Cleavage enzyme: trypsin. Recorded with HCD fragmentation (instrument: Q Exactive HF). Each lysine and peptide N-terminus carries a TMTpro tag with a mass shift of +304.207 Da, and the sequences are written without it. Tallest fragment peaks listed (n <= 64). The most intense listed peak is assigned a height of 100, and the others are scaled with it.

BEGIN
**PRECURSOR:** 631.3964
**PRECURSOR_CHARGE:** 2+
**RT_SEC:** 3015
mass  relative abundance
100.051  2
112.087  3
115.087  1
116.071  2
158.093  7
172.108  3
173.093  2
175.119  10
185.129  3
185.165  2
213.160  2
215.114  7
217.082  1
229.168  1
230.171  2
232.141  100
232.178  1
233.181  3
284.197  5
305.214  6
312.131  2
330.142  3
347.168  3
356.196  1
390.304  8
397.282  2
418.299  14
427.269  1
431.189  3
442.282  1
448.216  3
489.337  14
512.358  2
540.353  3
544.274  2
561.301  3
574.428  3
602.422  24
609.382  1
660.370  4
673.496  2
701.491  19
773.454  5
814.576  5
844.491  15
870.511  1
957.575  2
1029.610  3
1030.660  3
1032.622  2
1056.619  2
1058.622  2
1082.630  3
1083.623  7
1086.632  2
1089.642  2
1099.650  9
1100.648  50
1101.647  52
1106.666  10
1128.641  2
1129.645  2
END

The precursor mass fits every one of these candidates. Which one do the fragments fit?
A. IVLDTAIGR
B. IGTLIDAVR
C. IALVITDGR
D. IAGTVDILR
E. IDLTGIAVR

IALVITDGR, labeled C.

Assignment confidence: secure
Peak identities:
  175.119 y(1)
  232.141 y(2)
  347.168 y(3)
  448.216 y(4)
  561.301 y(5)
  660.370 y(6)
  773.454 y(7)
  844.491 y(8)
  418.299 b(1)
  489.337 b(2)
  602.422 b(3)
  701.491 b(4)
  814.576 b(5)
  158.093 y(1)-NH3
  215.114 y(2)-NH3
  330.142 y(3)-NH3
  431.189 y(4)-NH3
  544.274 y(5)-NH3
  390.304 a(1)
  574.428 a(3)
  673.496 a(4)
  185.129 int AL
  185.165 int LV-CO
  213.160 int LV
  217.082 int TD
  284.197 int ALV
  397.282 int ALVI
  112.087 immonium R-NH3
  305.214 whole tag